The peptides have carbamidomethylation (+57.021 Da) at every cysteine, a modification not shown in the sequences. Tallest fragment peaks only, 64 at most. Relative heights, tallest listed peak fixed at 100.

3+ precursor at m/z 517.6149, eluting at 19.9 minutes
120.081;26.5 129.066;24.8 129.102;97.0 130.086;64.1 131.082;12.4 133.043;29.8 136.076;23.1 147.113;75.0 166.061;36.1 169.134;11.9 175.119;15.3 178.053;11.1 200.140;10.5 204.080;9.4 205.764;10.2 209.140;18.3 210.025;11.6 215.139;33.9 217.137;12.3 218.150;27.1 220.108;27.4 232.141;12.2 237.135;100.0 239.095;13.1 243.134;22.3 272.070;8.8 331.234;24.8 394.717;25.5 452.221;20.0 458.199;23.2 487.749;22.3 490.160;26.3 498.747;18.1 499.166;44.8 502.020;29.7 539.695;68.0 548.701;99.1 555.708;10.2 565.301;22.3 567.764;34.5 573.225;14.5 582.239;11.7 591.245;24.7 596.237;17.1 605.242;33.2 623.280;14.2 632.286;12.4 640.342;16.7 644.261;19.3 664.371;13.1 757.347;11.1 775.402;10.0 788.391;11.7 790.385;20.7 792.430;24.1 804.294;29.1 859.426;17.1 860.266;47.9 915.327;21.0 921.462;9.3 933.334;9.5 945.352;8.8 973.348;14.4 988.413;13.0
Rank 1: GTIGLIHAVANNQDK [85%]
Calculated mass: 1549.8213 Da; Backbone bonds with an ion: 5 of 14; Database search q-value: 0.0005; Residues whose order the peaks leave open: G1-I3, G4-I6, V9-D14
Identified fragments: 147.113 = y1; 788.391 = y7; 859.426 = y8; 498.747 = y9++; 640.342 = y12++; 129.102 = y1-H2O; 130.086 = y1-NH3; 131.082 = a2

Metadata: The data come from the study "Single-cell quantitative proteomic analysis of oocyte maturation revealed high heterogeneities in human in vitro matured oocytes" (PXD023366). The sample originates from Homo sapiens. Sample conditions: material: oocyte (single cell); time: metaphase II; treatment: in vitro maturation. Cleaved with trypsin. Spectra were recorded on Q Exactive HF using HCD fragmentation.